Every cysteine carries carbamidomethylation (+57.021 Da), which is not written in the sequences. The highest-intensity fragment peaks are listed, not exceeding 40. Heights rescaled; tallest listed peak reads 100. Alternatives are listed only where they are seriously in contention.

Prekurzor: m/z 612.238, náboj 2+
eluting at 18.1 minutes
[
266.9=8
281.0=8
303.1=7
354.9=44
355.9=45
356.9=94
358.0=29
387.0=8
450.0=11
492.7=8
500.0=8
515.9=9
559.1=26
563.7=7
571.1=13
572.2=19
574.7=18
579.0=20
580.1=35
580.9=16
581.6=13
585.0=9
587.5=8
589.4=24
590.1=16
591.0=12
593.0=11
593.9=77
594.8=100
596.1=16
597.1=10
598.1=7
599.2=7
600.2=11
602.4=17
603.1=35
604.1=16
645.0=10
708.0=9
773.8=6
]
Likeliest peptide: [Gln->pyro-Glu]-QQM[Oxidation]EEEM[Oxidation]QR
Match confidence: 99%
Modified residues: cyclisation to pyroglutamate on the N-terminus, oxidation on M3 and oxidation on M7
Elemental formula: C46H74N14O21S2
Theoretical neutral mass: 1222.4594 Da
Bond coverage: 6 of 8
Matched peaks: 281.0 [y4-18(2+)], 303.1 [y2], 354.9 [y5(2+)], 387.0 [b3], 450.0 [y3], 492.7 [y7(2+)], 515.9 [b4], 579.0 [y4], 603.1 [parent-18(2+)], 645.0 [b5], 708.0 [y5]

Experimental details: Digestion protease: trypsin. Fragmentation type: CID. MS2 resolution: low (0.5 m/z tolerance).